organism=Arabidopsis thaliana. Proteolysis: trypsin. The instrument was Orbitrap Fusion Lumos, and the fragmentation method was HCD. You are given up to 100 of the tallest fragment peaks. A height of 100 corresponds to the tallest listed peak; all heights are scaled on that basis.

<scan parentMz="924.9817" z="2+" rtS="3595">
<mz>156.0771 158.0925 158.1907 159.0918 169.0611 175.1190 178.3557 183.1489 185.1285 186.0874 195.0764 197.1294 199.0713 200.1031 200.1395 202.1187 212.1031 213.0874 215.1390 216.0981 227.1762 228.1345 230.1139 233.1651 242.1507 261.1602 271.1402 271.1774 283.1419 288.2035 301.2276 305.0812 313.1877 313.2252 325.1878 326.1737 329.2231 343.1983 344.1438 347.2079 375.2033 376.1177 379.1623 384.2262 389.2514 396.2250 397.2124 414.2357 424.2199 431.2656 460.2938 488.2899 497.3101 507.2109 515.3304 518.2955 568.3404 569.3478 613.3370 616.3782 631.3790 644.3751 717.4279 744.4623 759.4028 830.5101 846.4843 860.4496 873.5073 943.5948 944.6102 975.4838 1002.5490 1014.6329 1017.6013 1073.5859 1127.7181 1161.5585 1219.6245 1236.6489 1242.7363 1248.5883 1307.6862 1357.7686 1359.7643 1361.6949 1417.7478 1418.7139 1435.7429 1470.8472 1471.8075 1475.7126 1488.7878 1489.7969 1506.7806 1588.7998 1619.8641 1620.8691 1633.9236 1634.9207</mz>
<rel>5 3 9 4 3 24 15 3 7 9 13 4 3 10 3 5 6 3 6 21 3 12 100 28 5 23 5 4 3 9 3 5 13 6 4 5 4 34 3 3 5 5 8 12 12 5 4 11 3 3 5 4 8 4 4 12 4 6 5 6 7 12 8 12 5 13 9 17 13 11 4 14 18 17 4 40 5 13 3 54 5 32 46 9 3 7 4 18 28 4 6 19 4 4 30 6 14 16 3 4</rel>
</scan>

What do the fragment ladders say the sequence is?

Given a precursor m/z of 924.9817 and a charge of 2+, the neutral mass equals 1847.949 Da.

In the y series, reading runs from the C-terminus and begins at water plus a proton (19.018):
y1 175.1190: +156.1012 = R
y2 288.2035: +113.0845 = L/I
y4 515.3304: +227.1269 = a gap (could be A + R, or L/I + N, or Q + V, in either order)
y5 644.3751: +129.0447 = E
y6 759.4028: +115.0277 = D
y7 860.4496: +101.0468 = T
y8 975.4838: +115.0342 = D
y9 1161.5585: +186.0747 = W
y10 1248.5883: +87.0298 = S
y 1475.7126: +227.1243 = a gap (could be A + R, or L/I + N, or Q + V, in either order)
y 1588.7998: +113.0872 = L/I
Remainder from the last y ion to MH+: 260.16 = a gap (could be F + L/I, in either order)

We read the b series from the N-terminus, starting from a proton (1.007):
b2 261.1602: +260.1529 = a gap (could be F + L/I, in either order)
b4 431.2656: +170.1054 = a gap (could be A + V, or G + L/I, in either order)
b5 488.2899: +57.0243 = G

From b 431.2656, y 1475.7126 and the neutral mass: 57.01 = G
From b 488.2899, y 1248.5883 and the neutral mass: 113.09 = L/I

From these steps alone: (260.1529 Da)LGGLSWDTDE(227.1269 Da)LR. Any L could be I.

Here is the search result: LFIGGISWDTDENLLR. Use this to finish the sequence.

260.1529 Da is LF, whose residues add up to 260.152.
227.1269 Da is NL, whose residues add up to 227.127.
Total: 1847.942 Da calculated, 1847.949 Da from the precursor.

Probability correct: 99%
Peak assignments: y10+ (1248.5883) | a2+ (233.1651) | y1+ (175.1190) | b2+ (261.1602) | y13+ (1475.7126) | y7+ (860.4496) | y8+ (975.4838) | y9+ (1161.5585) | internal IGG (228.1345) | y5+ (644.3751) | y2+ (288.2035) | y14+ (1588.7998) | internal FIGG (375.2033) | y6+ (759.4028) | a5+ (460.2938) | Imm-W (159.0918) | y2-NH3+ (271.1774) | y4+ (515.3304) | b5+ (488.2899) | b4+ (431.2656) | y1-NH3+ (158.0925)
Apparently also in the isolation window: TQLAQAYAEELIETLR [z=2] - b2+ (230.1139) | b3+ (343.1983) | y3+ (389.2514) | b4+ (414.2357) | y4+ (518.2955) | y5+ (631.3790) | y6+ (744.4623) | y7+ (873.5073) | y8+ (1002.5490) | y9+ (1073.5859) | y10+ (1236.6489) | y11+ (1307.6862) | y12+ (1435.7429) | y13+ (1506.7806) | y14+ (1619.8641)